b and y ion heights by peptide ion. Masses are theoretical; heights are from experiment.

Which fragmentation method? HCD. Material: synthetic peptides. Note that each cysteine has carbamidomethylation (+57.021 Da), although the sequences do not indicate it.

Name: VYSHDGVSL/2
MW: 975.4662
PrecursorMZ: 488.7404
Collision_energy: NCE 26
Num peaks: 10
110.071 7 immonium H
132.102 100 y1+
219.134 95 y2+
263.139 10 b2+
423.193 14 b8++
659.278 24 b6+
714.342 40 y7+
758.347 64 b7+
845.379 48 b8+
877.405 25 y8+

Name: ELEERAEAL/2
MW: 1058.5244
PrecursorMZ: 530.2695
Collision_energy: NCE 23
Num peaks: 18
132.102 89 y1+
203.139 100 y2+
243.134 28 b2+
332.182 5 y3+
372.177 4 b3+
403.219 3 y4+
409.206 8 y7++
429.204 8 b7++
464.722 22 b8++
465.748 7 y8++
559.320 19 y5+
657.320 4 b5+
688.362 41 y6+
728.357 7 b6+
817.405 97 y7+
857.400 43 b7+
928.437 34 b8+
930.489 4 y8+

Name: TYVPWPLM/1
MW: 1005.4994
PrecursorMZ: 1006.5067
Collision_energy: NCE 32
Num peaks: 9
263.142 9 y2+
265.118 17 b2+
360.195 100 y3+
364.187 5 b3+
461.239 6 b4+
546.274 12 y4+
643.327 15 y5+
647.319 1 b5+
742.396 2 y6+

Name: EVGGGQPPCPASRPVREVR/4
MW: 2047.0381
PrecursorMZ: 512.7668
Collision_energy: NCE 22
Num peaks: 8
229.118 3 b2+
475.258 3 y12+++
507.609 100 y13+++
550.295 3 y14+++
569.302 5 y15+++
588.309 3 y16+++
607.316 39 y17+++
760.909 1 y13++

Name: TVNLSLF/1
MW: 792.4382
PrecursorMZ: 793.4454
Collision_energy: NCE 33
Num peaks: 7
201.123 37 b2+
279.170 5 y2+
315.166 100 b3+
428.250 14 b4+
515.282 8 b5+
593.329 4 y5+
628.366 3 b6+

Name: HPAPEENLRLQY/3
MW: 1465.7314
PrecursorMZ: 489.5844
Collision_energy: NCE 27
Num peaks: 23
182.081 98 y1+
202.108 5 b4++
235.119 71 b2+
266.629 5 b5++
306.156 79 b3+
310.140 6 y2+
331.151 4 b6++
388.172 3 b7++
403.209 14 b4+
403.730 6 y6++
423.224 3 y3+
444.714 2 b8++
522.765 33 b9++
532.251 66 b5+
579.325 79 y4+
581.299 2 y9++
616.817 2 y10++
643.336 100 b11++
661.294 26 b6+
692.409 27 y5+
775.337 24 b7+
806.452 33 y6+
935.495 6 y7+

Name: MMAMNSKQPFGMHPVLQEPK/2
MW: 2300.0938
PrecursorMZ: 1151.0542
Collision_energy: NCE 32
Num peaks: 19
147.113 6 y1+
244.166 36 y2+
263.088 18 b2+
334.125 48 b3+
373.208 8 y3+
465.166 6 b4+
501.267 12 y4+
579.209 6 b5+
614.351 16 y5+
794.336 16 b7+
810.472 76 y7+
818.437 6 y14++
918.975 6 y16++
922.394 58 b8+
947.531 16 y8+
1029.475 18 b18++
1135.593 16 y10+
1379.714 100 y12+
1507.773 6 y13+

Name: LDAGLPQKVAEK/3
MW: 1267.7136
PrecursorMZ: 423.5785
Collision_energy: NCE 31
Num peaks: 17
147.113 12 y1+
229.118 27 b2+
276.155 5 y2+
300.155 2 b3+
347.193 10 y3+
357.177 9 b4+
400.237 100 y7++
446.261 11 y4+
456.779 8 y8++
485.290 10 y9++
520.809 33 y10++
574.356 13 y5+
578.322 30 y11++
702.414 6 y6+
799.467 93 y7+
912.551 2 y8+
969.573 3 y9+

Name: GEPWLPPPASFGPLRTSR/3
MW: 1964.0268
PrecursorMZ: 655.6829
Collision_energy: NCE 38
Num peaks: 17
175.119 5 y1+
187.071 2 b2+
363.199 3 y3+
470.203 2 b4+
510.783 2 y9++
546.301 2 y10++
583.287 4 b5+
594.828 25 y11++
643.354 62 y12++
691.881 100 y13++
748.423 11 y14++
786.458 1 y7+
841.462 2 y15++
1020.559 2 y9+
1091.596 1 y10+
1188.648 7 y11+
1285.701 3 y12+